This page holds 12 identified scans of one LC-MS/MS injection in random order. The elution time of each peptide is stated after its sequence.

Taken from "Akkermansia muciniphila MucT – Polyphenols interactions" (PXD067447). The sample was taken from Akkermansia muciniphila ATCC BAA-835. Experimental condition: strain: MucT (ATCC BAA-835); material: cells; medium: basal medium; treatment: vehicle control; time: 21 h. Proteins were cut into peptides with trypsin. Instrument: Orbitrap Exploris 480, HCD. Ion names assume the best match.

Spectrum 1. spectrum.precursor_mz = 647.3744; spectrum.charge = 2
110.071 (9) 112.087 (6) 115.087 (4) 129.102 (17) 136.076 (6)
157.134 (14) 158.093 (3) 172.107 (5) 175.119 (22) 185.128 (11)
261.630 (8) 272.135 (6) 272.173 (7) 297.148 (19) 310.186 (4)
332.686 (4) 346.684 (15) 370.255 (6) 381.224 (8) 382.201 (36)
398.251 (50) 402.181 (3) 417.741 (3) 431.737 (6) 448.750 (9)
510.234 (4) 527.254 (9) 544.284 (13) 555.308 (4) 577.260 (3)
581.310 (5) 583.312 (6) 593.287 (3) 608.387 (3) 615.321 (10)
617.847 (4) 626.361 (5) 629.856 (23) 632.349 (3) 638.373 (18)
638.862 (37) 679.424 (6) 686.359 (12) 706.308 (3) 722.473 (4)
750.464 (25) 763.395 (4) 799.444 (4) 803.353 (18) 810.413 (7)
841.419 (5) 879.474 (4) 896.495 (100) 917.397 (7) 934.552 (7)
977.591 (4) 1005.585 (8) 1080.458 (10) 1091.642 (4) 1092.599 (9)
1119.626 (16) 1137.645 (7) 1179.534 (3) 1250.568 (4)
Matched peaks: {"y1 +R": 175.119, "y5": 544.284, "y6 +A": 615.321, "y7 +A": 686.359, "y8 +I": 799.444, "y9 +P": 896.495, "y9++": 448.750, "y11++ +GR": 555.308, "b2 +AL": 185.128, "b4 +GR": 398.251, "b6 +PI": 608.387, "b7 +A": 679.424, "b8 +A": 750.464, "b10 +PS": 934.552, "b11 +A": 1005.585, "b12 +N": 1119.626, "y1-NH3": 158.093, "y2-NH3": 272.135, "y5-NH3": 527.254, "y9-NH3": 879.474, "y11-NH3": 1092.599, "b4-NH3": 381.224, "a2": 157.134, "a4": 370.255, "a11": 977.591, "precursor-H2O++": 638.373, "precursor-NH3++": 638.862, "immonium R-NH3": 112.087}
Best candidate: ALGRPIAAPSANR - 99%
Probable co-eluting peptide: RNGGHAVAVYNPEDETGR [z=3] - y5 577.260, b6 593.287, b8 763.395, y7 803.353, y8 917.397, y9 1080.458, y10 1179.534, y11 1250.568
RT: 12.9 min

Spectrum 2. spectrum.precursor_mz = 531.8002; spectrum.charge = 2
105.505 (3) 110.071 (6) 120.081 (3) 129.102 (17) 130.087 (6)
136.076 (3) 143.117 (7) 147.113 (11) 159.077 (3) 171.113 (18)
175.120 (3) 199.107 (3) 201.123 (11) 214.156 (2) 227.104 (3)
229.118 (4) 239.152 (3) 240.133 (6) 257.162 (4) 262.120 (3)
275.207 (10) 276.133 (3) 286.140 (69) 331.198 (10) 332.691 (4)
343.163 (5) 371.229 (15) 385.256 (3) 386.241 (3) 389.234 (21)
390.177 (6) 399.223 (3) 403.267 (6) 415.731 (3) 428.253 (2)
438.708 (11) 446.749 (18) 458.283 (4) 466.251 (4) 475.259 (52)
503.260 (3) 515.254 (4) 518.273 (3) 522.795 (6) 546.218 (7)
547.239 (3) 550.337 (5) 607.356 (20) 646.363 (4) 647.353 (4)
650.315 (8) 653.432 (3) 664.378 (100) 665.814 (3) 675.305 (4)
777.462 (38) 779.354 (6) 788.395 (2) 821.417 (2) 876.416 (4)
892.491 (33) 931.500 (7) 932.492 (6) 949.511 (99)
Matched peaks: {"y1 +K": 147.113, "y2 +K": 275.207, "y3 +Q": 403.267, "y4 +F": 550.337, "y5 +G": 607.356, "y6 +G": 664.378, "y6++": 332.691, "y7 +L": 777.462, "y7++": 389.234, "y8 +D": 892.491, "y8++": 446.749, "y9 +G": 949.511, "y9++": 475.259, "b2 +IG": 171.113, "b3 +D": 286.140, "b4 +L": 399.223, "b8": 788.395, "y1-H2O": 129.102, "y1-NH3": 130.087, "y3-H2O": 385.256, "y3-NH3": 386.241, "y6-NH3": 647.353, "y9-H2O": 931.500, "y9-NH3": 932.492, "y9-H2O++": 466.251, "a2": 143.117, "a4": 371.229, "precursor-H2O++": 522.795, "internal DL-CO": 201.123, "internal DL": 229.118, "internal QK": 257.162, "internal GGF": 262.120, "internal FQ": 276.133, "internal GDLG": 343.163, "internal GGFQ": 390.177, "immonium F": 120.081}
Best candidate: IGDLGGFQKK - 99%
RT: 16.7 min

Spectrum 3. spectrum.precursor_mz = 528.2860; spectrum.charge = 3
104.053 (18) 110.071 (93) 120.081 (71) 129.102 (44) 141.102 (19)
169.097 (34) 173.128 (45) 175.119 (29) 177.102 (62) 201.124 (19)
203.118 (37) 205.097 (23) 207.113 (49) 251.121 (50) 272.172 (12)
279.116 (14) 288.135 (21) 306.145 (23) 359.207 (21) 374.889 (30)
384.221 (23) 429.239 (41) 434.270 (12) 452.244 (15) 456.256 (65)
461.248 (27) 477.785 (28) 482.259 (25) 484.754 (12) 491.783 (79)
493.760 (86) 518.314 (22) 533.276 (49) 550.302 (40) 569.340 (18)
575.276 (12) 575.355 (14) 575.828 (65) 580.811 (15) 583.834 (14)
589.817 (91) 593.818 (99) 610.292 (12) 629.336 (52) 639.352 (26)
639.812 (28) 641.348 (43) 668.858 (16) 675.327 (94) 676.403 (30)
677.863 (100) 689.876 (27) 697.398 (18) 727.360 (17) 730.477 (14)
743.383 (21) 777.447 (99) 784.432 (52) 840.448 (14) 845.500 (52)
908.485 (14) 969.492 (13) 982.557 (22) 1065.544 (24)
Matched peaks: {"y1 +R": 175.119, "y2 +P": 272.172, "y3 +S": 359.207, "y4 +P": 456.256, "y5 +L": 569.340, "y6 +Q": 697.398, "y7 +S": 784.432, "y8++ +H": 461.248, "y10 +GS": 1065.544, "y10++": 533.276, "y11++ +I": 589.817, "y12++ +V": 639.352, "y13++ +T": 689.876, "b2 +GF": 205.097, "b3 +T": 306.145, "y8-H2O++": 452.244, "y11-H2O++": 580.811, "b3-H2O": 288.135, "a2": 177.102, "immonium H": 110.071, "immonium F": 120.081}
Best candidate: GFTVIGSHSQLPSPR - 99%
RT: 24.5 min

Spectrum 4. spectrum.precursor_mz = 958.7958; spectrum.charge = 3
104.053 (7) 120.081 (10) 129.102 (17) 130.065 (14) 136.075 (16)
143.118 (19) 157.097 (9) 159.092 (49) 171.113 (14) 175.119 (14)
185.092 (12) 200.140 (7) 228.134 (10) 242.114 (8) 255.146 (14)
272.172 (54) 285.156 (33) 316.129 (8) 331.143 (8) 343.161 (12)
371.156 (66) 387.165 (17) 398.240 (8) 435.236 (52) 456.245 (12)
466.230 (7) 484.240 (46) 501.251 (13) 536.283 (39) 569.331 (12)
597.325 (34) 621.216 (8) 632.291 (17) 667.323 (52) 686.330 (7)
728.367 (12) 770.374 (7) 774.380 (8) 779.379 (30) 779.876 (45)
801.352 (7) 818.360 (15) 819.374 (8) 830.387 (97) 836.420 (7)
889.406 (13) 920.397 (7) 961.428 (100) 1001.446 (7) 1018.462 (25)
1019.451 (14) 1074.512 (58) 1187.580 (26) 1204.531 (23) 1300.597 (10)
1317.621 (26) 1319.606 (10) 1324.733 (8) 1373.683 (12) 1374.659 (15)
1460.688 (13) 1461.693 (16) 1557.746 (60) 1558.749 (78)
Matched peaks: {"y1 +R": 175.119, "y2 +P": 272.172, "y3 +Y": 435.236, "y4 +T": 536.283, "y5 +M": 667.323, "y6 +Y": 830.387, "y7 +M": 961.428, "y8 +L": 1074.512, "y12": 1460.688, "y13 +P": 1557.746, "y13++": 779.379, "b2 +GI": 171.113, "b3 +N": 285.156, "b4 +L": 398.240, "b5 +C": 501.251, "b6 +M": 632.291, "b8 +WA": 889.406, "b10 +EW": 1204.531, "b11 +I": 1317.621, "y2-NH3": 255.146, "y13-H2O++": 770.374, "b11-NH3": 1300.597, "a2": 143.118, "internal PS-CO": 157.097, "internal PS": 185.092, "internal IN-CO": 200.140, "internal IN": 228.134, "internal PSG": 242.114, "internal EW": 316.129, "internal NLC": 331.143, "internal PSGE": 371.156, "internal WAE": 387.165, "internal PSGEL": 484.240, "internal PSGELL": 597.325, "immonium M": 104.053, "immonium Y": 136.075, "immonium W": 159.092, "y13++ 13C": 779.876, "y12 13C": 1461.693, "y13 13C": 1558.749}
Best candidate: GINLCMWAEWIPSGELLMYMTYPR - 90%
RT: 57.0 min

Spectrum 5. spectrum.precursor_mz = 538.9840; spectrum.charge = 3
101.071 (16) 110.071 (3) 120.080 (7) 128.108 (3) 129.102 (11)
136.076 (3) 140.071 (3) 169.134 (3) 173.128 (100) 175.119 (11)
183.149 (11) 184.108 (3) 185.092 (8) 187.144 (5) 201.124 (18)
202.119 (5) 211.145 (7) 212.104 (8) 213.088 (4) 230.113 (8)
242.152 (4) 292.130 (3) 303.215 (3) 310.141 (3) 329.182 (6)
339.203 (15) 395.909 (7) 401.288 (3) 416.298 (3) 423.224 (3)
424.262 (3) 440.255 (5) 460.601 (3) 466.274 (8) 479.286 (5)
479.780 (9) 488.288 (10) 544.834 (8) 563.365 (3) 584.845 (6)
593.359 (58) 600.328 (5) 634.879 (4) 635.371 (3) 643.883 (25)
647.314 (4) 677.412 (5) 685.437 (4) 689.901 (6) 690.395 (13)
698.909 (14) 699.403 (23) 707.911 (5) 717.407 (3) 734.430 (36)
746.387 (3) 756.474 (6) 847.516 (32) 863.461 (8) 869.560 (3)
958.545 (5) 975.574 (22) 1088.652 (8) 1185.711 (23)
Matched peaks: {"y1 +R": 175.119, "y2 +K": 303.215, "y3 +L": 416.298, "y4 +F": 563.365, "y5 +N": 677.412, "y6 +G": 734.430, "y7 +L": 847.516, "y7++": 424.262, "y8 +Q": 975.574, "y8++": 488.288, "y9 +L": 1088.652, "y9++": 544.834, "y10 +P": 1185.711, "y10++": 593.359, "y11++ +T": 643.883, "y12++ +Q": 707.911, "b2 +SI": 201.124, "b3 +Q": 329.182, "y6-NH3": 717.407, "y8-NH3": 958.545, "y8-NH3++": 479.780, "y10-NH3++": 584.845, "y11-H2O++": 634.879, "y11-NH3++": 635.371, "y12-H2O++": 698.909, "y12-NH3++": 699.403, "a2": 173.128, "internal PL-CO": 183.149, "internal QT-CO": 202.119, "internal PL": 211.145, "internal QT-H2O": 212.104, "internal QT": 230.113, "internal IQ": 242.152, "internal PLQ": 339.203, "immonium Q": 101.071, "immonium F": 120.080}
Best candidate: SIQTPLQLGNFLKR - 99%
RT: 35.7 min

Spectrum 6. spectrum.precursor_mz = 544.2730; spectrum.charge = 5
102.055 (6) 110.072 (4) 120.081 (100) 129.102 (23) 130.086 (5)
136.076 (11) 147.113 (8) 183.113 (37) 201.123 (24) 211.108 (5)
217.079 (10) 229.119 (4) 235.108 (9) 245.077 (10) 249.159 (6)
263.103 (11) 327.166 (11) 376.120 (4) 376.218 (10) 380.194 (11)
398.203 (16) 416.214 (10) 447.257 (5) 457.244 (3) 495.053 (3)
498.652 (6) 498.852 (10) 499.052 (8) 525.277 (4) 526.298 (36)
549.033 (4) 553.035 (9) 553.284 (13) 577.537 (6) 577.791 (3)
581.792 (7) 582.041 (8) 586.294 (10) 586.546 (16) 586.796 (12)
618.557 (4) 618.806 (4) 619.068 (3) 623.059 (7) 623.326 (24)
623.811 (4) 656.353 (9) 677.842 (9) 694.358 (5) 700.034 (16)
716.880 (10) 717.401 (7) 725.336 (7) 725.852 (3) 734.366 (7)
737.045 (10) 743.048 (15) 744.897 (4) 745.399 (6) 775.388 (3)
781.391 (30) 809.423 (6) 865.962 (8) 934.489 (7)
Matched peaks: {"y1 +K": 147.113, "y12++": 744.897, "y13++ +E": 809.423, "y14++ +I": 865.962, "y15++ +H": 934.489, "y15+++": 623.326, "y16+++ +V": 656.353, "y17+++ +M": 700.034, "y18+++ +E": 743.048, "y19+++ +D": 781.391, "y20^5 +F": 498.652, "b2 +EV": 229.119, "y1-H2O": 129.102, "y1-NH3": 130.086, "b2-H2O": 211.108, "a1": 102.055, "a2": 201.123, "internal FD-CO": 235.108, "internal DE": 245.077, "internal FD": 263.103, "internal DEM": 376.120, "internal HIE": 380.194, "internal QKAE": 457.244, "immonium H": 110.072, "immonium F": 120.081, "y20^5 13C": 498.852, "y20^5 13C2": 499.052, "y12++ 13C": 745.399}
Best candidate: EVFDEMVHIEEEEKQKAEELKK - 99%
RT: 30.1 min

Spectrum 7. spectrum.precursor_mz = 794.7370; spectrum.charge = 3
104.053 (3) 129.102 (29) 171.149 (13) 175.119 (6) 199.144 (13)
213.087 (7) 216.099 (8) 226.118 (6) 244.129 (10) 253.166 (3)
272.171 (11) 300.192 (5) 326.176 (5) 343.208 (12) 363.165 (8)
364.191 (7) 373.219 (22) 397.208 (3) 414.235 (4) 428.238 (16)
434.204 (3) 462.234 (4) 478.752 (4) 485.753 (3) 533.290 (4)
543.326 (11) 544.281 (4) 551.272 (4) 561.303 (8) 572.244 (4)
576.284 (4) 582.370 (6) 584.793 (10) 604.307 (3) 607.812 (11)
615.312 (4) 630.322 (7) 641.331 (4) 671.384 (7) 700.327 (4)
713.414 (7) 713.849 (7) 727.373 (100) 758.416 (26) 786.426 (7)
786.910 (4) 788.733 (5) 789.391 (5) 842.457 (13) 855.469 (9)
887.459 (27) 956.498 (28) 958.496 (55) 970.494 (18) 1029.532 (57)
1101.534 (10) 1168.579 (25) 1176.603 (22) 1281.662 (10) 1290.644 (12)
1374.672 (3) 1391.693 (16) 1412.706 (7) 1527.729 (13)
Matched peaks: {"y1 +R": 175.119, "y3 +PA": 343.208, "y6 +SAE": 630.322, "y7 +P": 727.373, "y7++": 364.191, "y8 +K": 855.469, "y8++": 428.238, "y9 +D": 970.494, "y9++": 485.753, "y10 +M": 1101.534, "y10++": 551.272, "y11++ +L": 607.812, "y13++ +PD": 713.849, "b5": 582.370, "b6 +M": 713.414, "b7 +E": 842.457, "b8 +N": 956.498, "b8++": 478.752, "b10 +PD": 1168.579, "b10++": 584.793, "b11 +L": 1281.662, "b11++": 641.331, "b12 +M": 1412.706, "b13 +D": 1527.729, "b2-NH3": 253.166, "b10-NH3++": 576.284, "precursor-H2O+++": 788.733, "internal PD": 213.087, "internal DK": 244.129, "immonium M": 104.053}
Best candidate: LRLAQMENPDLMDKPSAEPAR - 99%
Probable co-eluting peptide: VVTNFAAESQGITPR [z=2] - b2 199.144, y2 272.171, b3 300.192, y3 373.219, b4 414.235, y5 543.326, b5 561.303, y6 671.384, y7 758.416, y8 887.459, y9 958.496, y10 1029.532, y11 1176.603, y12 1290.644, y13 1391.693
RT: 25.2 min

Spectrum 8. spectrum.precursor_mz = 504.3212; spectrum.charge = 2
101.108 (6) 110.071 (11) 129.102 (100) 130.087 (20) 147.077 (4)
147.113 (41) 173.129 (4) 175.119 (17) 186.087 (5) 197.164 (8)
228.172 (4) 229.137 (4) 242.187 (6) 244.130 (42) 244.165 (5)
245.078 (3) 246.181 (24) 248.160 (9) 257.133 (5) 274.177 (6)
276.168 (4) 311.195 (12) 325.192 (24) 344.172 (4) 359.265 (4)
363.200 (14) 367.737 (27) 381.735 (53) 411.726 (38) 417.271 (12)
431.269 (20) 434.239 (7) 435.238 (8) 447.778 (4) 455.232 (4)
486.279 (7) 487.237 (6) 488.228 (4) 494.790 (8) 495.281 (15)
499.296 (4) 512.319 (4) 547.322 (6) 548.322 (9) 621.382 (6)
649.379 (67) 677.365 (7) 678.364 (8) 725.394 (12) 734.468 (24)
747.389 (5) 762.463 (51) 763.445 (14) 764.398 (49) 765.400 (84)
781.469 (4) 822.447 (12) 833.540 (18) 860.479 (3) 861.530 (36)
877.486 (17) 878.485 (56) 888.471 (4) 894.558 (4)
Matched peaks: {"y1 +K": 147.113, "y2 +V": 246.181, "y3 +L": 359.265, "y6 +REH": 781.469, "y7 +L": 894.558, "y7++": 447.778, "b4": 512.319, "b5 +H": 649.379, "b5++": 325.192, "b6 +L": 762.463, "b6++": 381.735, "b7 +V": 861.530, "b7++": 431.269, "y1-H2O": 129.102, "y1-NH3": 130.087, "y2-H2O": 228.172, "a5": 621.382, "a6": 734.468, "a7": 833.540, "immonium K": 101.108, "immonium H": 110.071}
Best candidate: ILREHLVK - 99%
RT: 10.3 min

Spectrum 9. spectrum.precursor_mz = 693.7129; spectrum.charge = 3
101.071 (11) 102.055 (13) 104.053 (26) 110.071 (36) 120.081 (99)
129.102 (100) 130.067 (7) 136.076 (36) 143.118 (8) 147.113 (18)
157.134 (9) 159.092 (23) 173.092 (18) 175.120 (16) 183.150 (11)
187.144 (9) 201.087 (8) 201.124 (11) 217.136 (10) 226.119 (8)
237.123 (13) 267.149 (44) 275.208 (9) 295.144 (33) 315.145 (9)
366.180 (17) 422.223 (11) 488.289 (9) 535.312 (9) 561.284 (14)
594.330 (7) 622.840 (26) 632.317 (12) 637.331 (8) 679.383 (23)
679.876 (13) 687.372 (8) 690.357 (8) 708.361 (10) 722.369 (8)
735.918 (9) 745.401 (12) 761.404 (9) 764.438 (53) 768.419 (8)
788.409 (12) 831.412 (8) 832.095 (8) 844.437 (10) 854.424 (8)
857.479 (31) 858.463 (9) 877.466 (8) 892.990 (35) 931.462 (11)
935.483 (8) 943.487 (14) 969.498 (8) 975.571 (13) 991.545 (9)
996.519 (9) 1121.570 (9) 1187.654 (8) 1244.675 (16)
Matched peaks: {"y1 +K": 147.113, "y2 +K": 275.208, "y8": 975.571, "y8++": 488.289, "y10 +PD": 1187.654, "y10++": 594.330, "y11 +G": 1244.675, "y11++": 622.840, "y12++ +L": 679.383, "y13++ +L": 735.918, "y14++ +G": 764.438, "y15++ +W": 857.479, "y16++ +A": 892.990, "b2 +FF": 295.144, "b3 +A": 366.180, "b6 +WGL": 722.369, "y1-H2O": 129.102, "a2": 267.149, "internal AWG": 315.145, "immonium F": 120.081, "immonium Y": 136.076, "immonium W": 159.092}
Best candidate: FFAWGLLGPDYRGPLNKK - 99%
RT: 37.8 min

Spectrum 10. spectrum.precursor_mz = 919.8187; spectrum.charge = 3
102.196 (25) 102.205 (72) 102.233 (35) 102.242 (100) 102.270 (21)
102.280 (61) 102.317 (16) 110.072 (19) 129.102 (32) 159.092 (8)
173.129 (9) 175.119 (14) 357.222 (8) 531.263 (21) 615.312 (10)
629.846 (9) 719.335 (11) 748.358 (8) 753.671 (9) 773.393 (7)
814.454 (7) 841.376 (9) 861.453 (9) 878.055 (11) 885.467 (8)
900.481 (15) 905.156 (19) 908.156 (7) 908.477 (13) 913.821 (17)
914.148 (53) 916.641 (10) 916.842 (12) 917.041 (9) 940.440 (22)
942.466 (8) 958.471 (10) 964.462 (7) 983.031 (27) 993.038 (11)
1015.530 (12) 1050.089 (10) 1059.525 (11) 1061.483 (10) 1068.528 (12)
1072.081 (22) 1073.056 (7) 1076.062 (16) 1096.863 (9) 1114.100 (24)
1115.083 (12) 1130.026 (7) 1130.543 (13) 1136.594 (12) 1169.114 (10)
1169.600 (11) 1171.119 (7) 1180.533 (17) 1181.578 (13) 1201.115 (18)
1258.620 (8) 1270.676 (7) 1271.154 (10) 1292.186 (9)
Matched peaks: {"y1 +R": 175.119, "y4 +NNQ": 531.263, "y6 +LE": 773.393, "y8 +GQ": 958.471, "y9 +T": 1059.525, "y10 +A": 1130.543, "y11 +Q": 1258.620, "y17++": 1015.530, "y18++ +L": 1072.081, "y19++ +E": 1136.594, "y20++ +E": 1201.115, "b3 +SLR": 357.222, "b5 +EE": 615.312, "b10++": 629.846, "b13++ +LQQ": 814.454, "b15++ +AT": 900.481, "b17++ +GQ": 993.038, "b19++ +LE": 1114.100, "b20++ +N": 1171.119, "b22++ +NQ": 1292.186, "y21-NH3++": 1270.676, "a2": 173.129, "precursor-H2O+++": 913.821, "precursor-NH3+++": 914.148}
Best candidate: SLREELFNLRLQQATGQLENNQR - 99%
RT: 32.8 min

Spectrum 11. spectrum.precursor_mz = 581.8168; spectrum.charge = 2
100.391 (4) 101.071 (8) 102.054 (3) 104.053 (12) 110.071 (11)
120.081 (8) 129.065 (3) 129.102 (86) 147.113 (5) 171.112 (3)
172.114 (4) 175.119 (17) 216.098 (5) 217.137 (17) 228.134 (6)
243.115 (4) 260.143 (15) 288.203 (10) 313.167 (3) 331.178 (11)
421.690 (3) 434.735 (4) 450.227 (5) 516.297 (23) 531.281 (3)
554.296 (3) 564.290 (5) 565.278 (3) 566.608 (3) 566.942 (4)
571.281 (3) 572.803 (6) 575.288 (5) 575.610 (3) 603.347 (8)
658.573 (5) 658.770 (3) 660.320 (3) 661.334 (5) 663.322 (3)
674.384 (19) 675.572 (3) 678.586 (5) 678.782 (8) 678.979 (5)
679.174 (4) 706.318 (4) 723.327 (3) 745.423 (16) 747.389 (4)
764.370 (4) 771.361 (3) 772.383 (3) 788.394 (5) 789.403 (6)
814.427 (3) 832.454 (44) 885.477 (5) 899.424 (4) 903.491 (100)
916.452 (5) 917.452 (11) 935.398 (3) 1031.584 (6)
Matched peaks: {"y1 +R": 175.119, "y5": 603.347, "y6 +A": 674.384, "y7 +A": 745.423, "y8 +S": 832.454, "y9 +A": 903.491, "y10 +K": 1031.584, "y10++": 516.297, "b2 +MK": 260.143, "b3 +A": 331.178, "y9-H2O": 885.477, "b2-NH3": 243.115, "b3-H2O": 313.167, "immonium E": 102.054, "immonium M": 104.053}
Best candidate: MKASAASVIER - 99%
RT: 13.3 min

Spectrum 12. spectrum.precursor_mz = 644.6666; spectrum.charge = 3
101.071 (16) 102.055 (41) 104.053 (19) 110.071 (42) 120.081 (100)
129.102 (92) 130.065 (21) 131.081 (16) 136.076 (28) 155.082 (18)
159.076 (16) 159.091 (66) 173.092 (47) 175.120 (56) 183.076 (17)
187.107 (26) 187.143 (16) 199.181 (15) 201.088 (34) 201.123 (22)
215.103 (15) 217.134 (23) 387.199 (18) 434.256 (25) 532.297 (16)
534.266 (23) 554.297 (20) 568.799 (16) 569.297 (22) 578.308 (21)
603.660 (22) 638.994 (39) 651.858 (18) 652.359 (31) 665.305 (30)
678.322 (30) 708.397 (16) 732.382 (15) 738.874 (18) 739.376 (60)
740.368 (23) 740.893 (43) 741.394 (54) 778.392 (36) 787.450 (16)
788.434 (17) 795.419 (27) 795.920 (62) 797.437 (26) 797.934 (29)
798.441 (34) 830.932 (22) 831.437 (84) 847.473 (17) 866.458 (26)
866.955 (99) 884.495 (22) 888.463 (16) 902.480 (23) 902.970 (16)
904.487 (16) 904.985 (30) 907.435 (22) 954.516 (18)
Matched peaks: {"y1 +R": 175.120, "y3 +PD": 387.199, "y4 +F": 534.266, "y5 +M": 665.305, "y6 +L": 778.392, "y7 +E": 907.435, "y11++": 738.874, "y12++ +L": 795.419, "y13++ +A": 830.932, "y13+++": 554.297, "y14++ +A": 866.458, "b2 +EA": 201.088, "b2-H2O": 183.076, "b10-H2O++": 568.799, "b10-NH3++": 569.297, "a1": 102.055, "a2": 173.092, "precursor-NH3+++": 638.994, "immonium M": 104.053, "immonium H": 110.071, "immonium F": 120.081, "immonium Y": 136.076}
Best candidate: EAAALYRLHELMFPDR - 99%
RT: 37.6 min